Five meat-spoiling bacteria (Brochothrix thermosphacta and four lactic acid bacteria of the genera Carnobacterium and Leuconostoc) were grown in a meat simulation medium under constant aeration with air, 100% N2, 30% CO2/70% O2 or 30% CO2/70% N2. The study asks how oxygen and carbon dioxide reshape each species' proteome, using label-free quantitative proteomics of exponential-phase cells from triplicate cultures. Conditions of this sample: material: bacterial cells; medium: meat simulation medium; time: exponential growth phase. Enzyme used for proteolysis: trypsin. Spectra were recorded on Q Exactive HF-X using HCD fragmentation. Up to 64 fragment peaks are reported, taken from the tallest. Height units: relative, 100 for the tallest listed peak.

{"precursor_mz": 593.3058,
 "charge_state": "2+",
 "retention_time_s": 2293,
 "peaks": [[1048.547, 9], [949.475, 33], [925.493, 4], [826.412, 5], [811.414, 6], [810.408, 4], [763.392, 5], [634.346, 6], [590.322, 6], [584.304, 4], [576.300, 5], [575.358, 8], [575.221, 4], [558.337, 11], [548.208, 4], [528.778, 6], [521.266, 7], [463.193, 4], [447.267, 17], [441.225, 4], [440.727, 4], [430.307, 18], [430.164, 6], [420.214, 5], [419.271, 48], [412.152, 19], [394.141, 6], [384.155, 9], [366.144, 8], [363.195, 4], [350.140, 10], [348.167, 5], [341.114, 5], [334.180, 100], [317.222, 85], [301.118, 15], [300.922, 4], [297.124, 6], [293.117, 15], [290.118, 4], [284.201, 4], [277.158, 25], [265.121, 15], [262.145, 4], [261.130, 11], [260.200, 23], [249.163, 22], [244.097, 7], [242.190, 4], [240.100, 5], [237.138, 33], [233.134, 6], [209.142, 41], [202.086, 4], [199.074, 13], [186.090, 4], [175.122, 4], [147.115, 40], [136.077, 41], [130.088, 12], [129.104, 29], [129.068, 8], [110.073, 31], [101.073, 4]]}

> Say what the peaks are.
110.073 imm(H); 129.104 y1-H2O; 130.088 y1-NH3; 147.115 y1; 209.142 a2; 237.138 b2; 262.145 y2; 363.195 y3; 420.214 y4; 521.266 y5; 584.304 p-H2O++; 634.346 y6; 763.392 y7; 949.475 y8; 1048.547 y9

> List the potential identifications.
HVWELTGTDK
Confidence: near certain, 99%

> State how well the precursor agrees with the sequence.
Expected m/z 593.2986; deviation +12.2 ppm.

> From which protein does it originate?
Iron-containing alcohol dehydrogenase (KII88_06245, A0AB35G025, Leuconostoc gelidum), residues 310 to 319.